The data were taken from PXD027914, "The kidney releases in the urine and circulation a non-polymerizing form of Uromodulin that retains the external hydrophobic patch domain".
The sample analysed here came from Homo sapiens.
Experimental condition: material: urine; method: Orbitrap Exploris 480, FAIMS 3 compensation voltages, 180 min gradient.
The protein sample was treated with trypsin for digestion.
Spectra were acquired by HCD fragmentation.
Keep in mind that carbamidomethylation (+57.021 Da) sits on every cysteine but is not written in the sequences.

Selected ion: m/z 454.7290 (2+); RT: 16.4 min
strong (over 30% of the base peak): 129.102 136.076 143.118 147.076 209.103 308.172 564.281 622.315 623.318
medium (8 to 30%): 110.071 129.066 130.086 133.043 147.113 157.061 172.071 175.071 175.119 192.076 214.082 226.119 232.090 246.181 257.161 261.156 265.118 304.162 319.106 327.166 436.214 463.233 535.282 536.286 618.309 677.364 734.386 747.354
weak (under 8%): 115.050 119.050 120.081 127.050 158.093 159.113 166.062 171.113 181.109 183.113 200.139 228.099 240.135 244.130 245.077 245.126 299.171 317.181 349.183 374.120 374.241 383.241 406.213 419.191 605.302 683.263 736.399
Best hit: SSGITGCVK
Est. probability: 99%
Could also be: none
Mods: only the fixed ones
Formula: C36H65N11O14S
Calculated mass: 907.4433 Da
Share of listed intensity explained: 34%
Bond coverage: 7 of 8
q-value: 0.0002
Measured neutral mass: 907.443 Da
Cleavage: one end was not made by the enzyme
Order not shown by the fragments: none
Fragment annotation:
129.10 → y1-H2O
130.09 → y1-NH3
133.04 → imm(C(cam))
147.08 → a2
147.11 → y1
157.06 → b2-H2O
175.07 → b2
214.08 → b3-H2O
232.09 → b3
246.18 → y2
319.11 → int. TGC
327.17 → b4-H2O
406.21 → y3
463.23 → y4
564.28 → y5
677.36 → y6
734.39 → y7